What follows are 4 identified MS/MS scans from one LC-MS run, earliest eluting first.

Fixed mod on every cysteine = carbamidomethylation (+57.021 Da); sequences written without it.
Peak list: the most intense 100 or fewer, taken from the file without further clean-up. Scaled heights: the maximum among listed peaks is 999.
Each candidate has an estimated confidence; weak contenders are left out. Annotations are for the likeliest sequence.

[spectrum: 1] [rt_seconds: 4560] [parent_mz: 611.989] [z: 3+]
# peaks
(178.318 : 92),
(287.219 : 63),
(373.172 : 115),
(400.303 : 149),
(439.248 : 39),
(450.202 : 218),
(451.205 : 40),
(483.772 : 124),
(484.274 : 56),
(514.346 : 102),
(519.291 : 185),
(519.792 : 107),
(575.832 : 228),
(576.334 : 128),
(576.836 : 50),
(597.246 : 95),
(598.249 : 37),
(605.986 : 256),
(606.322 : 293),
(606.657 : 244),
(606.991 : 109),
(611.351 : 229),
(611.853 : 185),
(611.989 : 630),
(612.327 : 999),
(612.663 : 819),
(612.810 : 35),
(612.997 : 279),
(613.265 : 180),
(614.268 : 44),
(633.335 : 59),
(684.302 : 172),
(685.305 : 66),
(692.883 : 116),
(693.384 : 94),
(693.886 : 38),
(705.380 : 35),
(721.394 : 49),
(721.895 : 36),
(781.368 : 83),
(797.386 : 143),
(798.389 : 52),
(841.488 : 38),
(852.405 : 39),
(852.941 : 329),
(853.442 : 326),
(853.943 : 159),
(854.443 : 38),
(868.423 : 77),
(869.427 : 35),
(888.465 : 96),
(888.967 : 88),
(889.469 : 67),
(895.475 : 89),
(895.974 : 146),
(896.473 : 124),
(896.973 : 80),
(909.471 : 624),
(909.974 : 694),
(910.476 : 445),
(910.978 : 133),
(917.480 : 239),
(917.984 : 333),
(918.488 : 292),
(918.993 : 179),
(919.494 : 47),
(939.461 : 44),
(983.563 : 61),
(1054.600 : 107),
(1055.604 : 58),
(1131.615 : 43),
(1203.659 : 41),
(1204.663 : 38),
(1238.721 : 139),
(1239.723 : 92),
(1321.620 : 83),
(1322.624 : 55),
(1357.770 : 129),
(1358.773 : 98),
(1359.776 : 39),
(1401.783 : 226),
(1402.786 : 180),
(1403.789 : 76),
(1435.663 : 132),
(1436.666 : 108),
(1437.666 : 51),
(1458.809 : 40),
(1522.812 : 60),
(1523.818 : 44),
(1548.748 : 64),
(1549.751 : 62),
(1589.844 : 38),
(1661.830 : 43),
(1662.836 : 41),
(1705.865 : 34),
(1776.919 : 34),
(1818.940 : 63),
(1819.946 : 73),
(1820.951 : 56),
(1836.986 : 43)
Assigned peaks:
  287.219 c2
  400.303 c3
  439.248 b8-H2O++
  450.202 y4
  451.205 y4 13C
  483.772 b9++
  484.274 b9++ 13C
  514.346 c4
  519.291 b10++
  519.792 b10++ 13C
  575.832 b11++
  576.334 b11++ 13C
  576.836 b11++ 13C2
  597.246 z5
  598.249 z5+H
  605.986 precursor-H2O+++
  606.322 precursor-H2O+++ 13C
  606.657 precursor-H2O+++ 13C2
  606.991 precursor-H2O+++ 13C3
  611.989 precursor+++
  612.327 precursor+++ 13C
  612.663 precursor+++ 13C2
  612.997 precursor+++ 13C3
  613.265 y5
  614.268 y5 13C
  684.302 y6
  685.305 y6 13C
  692.883 b13++
  693.384 b13++ 13C
  693.886 b13++ 13C2
  721.394 b14++
  721.895 b14++ 13C
  781.368 z7
  797.386 y7
  798.389 y7 13C
  841.488 c7
  852.405 z8
  852.941 c16++
  853.442 c16++ 13C
  853.943 c16++ 13C2
  854.443 c16++ 13C3
  868.423 y8
  869.427 y8 13C
  917.480 precursor++
  917.984 precursor++ 13C
  918.488 precursor++ 13C2
  918.993 precursor++ 13C3
  939.461 y9
  983.563 c9
  1054.600 c10
  1055.604 c10 13C
  1238.721 c12
  1239.723 c12 13C
  1321.620 z13
  1322.624 z13+H
  1401.783 c13
  1402.786 c13 13C
  1403.789 c13 13C2
  1435.663 z14
  1436.666 z14+H
  1437.666 z14+H 13C
  1458.809 c14
  1548.748 z15
  1549.751 z15+H
  1589.844 c15
  1661.830 z16
  1662.836 z16+H
Potential peptides:
- RIINEPTAAALAYGMDK [99%]
PTMs: none

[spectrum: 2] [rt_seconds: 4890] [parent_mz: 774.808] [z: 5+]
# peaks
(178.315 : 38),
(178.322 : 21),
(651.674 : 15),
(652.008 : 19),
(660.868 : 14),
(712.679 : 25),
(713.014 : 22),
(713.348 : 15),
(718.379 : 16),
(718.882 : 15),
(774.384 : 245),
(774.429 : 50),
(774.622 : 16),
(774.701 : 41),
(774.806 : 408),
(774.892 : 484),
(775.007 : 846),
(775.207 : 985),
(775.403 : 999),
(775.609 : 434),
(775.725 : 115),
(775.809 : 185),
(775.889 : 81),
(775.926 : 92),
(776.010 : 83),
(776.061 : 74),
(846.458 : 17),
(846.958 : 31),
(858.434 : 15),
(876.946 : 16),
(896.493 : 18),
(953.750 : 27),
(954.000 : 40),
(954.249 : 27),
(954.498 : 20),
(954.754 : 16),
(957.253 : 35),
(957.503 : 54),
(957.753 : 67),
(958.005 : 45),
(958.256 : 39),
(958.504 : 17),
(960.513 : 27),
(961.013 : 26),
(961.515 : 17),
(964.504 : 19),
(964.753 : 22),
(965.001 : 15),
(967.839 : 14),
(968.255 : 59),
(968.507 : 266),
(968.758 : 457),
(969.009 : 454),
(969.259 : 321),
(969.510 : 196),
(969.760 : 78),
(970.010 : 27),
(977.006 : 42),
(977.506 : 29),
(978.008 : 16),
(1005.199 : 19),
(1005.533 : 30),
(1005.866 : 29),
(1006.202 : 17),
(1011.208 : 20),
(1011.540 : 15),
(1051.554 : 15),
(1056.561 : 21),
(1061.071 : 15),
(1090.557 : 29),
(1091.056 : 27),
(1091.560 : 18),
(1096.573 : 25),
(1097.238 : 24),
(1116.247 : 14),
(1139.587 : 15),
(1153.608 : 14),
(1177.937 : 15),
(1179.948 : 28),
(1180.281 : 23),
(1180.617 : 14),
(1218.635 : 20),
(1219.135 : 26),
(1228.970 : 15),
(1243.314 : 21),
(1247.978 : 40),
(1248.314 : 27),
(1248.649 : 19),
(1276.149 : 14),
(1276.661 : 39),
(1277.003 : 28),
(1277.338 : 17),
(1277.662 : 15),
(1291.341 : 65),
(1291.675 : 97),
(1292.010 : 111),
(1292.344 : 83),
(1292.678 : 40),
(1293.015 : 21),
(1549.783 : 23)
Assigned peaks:
  660.868 c12++
  718.379 c13++
  718.882 c13++ 13C
  774.806 precursor^5
  775.007 precursor^5 13C
  775.207 precursor^5 13C2
  775.403 precursor^5 13C3
  846.458 c15++
  846.958 c15++ 13C
  858.434 c8
  968.255 precursor++++
  1005.199 z28+++
  1005.533 z28+++ 13C
  1005.866 z28+++ 13C2
  1006.202 z28+++ 13C3
  1090.557 z21++
  1091.056 z21++ 13C
  1091.560 z21++ 13C2
  1096.573 z30+++
  1153.608 y22-H2O++
  1218.635 z23++
  1219.135 z23++ 13C
  1247.978 y35+++
  1248.314 y35+++ 13C
  1248.649 y35+++ 13C2
Potential peptides:
- QVPNAGHHHLLVDQKVESLNANEAIPATPTSIHFGK [99%]
PTMs: none

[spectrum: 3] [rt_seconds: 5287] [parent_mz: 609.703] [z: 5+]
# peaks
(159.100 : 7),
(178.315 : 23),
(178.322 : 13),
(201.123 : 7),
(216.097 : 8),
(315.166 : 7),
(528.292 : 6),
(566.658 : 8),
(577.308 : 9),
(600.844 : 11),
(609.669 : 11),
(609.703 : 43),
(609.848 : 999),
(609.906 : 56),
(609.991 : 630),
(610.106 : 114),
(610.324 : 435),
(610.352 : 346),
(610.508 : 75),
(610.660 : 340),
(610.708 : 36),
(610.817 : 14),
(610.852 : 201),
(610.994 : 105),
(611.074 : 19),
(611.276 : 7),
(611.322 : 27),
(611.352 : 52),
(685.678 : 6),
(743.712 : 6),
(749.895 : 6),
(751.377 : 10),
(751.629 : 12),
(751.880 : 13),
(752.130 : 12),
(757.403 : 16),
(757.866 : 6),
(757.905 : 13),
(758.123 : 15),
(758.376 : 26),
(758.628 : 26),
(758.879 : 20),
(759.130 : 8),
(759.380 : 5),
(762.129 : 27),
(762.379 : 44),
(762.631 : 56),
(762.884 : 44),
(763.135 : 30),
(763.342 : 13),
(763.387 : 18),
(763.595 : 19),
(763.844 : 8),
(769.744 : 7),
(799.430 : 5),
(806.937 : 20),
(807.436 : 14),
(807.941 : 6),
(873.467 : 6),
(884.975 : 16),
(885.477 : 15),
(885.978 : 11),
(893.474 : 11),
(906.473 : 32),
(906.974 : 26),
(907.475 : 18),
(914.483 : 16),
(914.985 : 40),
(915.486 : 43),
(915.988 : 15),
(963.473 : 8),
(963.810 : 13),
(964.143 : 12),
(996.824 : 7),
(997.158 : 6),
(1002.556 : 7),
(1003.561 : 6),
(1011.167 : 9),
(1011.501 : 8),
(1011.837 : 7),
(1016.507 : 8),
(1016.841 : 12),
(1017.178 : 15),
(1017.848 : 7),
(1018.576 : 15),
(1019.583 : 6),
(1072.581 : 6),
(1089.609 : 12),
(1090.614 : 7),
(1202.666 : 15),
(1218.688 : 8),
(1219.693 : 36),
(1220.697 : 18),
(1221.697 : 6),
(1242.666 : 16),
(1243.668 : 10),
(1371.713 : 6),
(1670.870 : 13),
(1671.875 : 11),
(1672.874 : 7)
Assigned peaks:
  159.100 z1
  609.703 precursor^5
  609.906 precursor^5 13C
  610.106 precursor^5 13C2
  893.474 y7
Potential peptides:
- QYKDEHRFNVIDTPGHVDFTIEVER [90%]
PTMs: none

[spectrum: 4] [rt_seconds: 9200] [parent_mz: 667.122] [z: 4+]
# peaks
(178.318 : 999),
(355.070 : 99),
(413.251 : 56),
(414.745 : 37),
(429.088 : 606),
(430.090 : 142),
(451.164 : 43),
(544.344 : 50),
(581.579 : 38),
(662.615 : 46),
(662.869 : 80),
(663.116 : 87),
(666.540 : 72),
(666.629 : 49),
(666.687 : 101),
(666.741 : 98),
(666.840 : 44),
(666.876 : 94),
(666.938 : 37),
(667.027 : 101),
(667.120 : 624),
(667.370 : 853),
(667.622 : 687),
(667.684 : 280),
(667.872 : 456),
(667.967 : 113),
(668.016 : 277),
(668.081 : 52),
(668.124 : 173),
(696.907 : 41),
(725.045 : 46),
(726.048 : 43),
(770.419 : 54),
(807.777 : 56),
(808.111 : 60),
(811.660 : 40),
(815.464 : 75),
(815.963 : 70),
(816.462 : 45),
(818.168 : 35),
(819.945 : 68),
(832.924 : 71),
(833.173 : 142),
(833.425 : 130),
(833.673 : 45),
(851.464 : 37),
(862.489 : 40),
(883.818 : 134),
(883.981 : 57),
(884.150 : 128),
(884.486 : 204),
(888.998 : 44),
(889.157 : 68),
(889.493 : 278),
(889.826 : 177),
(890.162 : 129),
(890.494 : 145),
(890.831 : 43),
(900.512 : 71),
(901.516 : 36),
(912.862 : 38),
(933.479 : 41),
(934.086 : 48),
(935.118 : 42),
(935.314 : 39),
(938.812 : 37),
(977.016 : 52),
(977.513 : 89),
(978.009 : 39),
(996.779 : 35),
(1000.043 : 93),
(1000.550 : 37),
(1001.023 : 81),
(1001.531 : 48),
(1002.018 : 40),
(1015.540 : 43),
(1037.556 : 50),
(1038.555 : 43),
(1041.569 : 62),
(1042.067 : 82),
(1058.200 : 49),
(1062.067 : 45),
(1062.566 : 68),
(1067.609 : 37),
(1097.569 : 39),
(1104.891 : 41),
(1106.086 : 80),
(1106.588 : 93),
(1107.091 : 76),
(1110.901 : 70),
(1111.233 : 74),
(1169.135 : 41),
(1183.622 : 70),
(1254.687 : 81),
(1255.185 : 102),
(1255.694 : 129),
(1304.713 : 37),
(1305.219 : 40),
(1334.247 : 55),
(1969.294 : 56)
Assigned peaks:
  544.344 c5
  662.615 precursor-H2O++++
  662.869 precursor-NH3++++
  663.116 precursor-NH3++++ 13C
  667.120 precursor++++
  667.370 precursor++++ 13C
  667.622 precursor++++ 13C2
  667.872 precursor++++ 13C3
  815.464 c15++
  815.963 c15++ 13C
  816.462 c15++ 13C2
  889.157 precursor+++
  900.512 c9
  901.516 c9 13C
  977.016 z17++
  977.513 z17++ 13C
  978.009 z17++ 13C2
  1015.540 c10
  1037.556 z9
  1038.555 z9+H
  1041.569 c19++
  1042.067 c19++ 13C
  1062.067 z19++
  1062.566 z19++ 13C
  1097.569 b20++
  1106.086 c20++
  1106.588 c20++ 13C
  1107.091 c20++ 13C2
  1254.687 c23++
  1255.185 c23++ 13C
  1255.694 c23++ 13C2
Potential peptides:
- VKGLELGADDYLIKPFAFSELLAR [90%]
PTMs: none

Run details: Sample conditions: organism: Homo sapiens; method: Orbitrap Fusion Lumos, trypsin digest, EThcD. Cleavage enzyme: trypsin. Tandem mass spectra were obtained by EThcD.